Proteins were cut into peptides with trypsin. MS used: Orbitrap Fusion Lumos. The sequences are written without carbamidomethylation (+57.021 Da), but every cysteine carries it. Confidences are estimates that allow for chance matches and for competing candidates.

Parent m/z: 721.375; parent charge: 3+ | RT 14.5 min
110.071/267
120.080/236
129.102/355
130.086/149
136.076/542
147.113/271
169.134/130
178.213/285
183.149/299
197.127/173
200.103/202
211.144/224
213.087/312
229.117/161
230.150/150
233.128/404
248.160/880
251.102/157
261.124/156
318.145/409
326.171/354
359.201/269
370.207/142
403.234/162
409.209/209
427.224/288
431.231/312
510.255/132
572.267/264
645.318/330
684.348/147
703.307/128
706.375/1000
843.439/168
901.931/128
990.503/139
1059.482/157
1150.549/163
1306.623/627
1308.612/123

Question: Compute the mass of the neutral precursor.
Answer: 2161.103 Da, i.e. (m/z − 1.00728) × 3.

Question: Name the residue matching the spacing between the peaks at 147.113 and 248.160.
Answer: Gap 101.047: threonine (T), residue mass 101.048.

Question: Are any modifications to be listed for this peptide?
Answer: None to report.

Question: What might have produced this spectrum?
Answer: LPYGLAQIGVCFHPVFDTK - secure

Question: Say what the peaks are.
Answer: 706.375 -> y6; 248.160 -> y2; 1306.623 -> y11; 136.076 -> imm. Y; 318.145 -> int(PYG); 233.128 -> int(PY-28); 129.102 -> y1-18; 431.231 -> b4; 183.149 -> a2; 147.113 -> y1; 110.071 -> imm. H; 120.080 -> imm. F; 211.144 -> b2; 200.103 -> int(AQ); 197.127 -> int(PV); 843.439 -> y7; 403.234 -> a4; 261.124 -> int(PY); 230.150 -> y2-18; 130.086 -> y1-17; 370.207 -> int(GLAQ); 990.503 -> y8; 510.255 -> y4; 169.134 -> int(PV-28)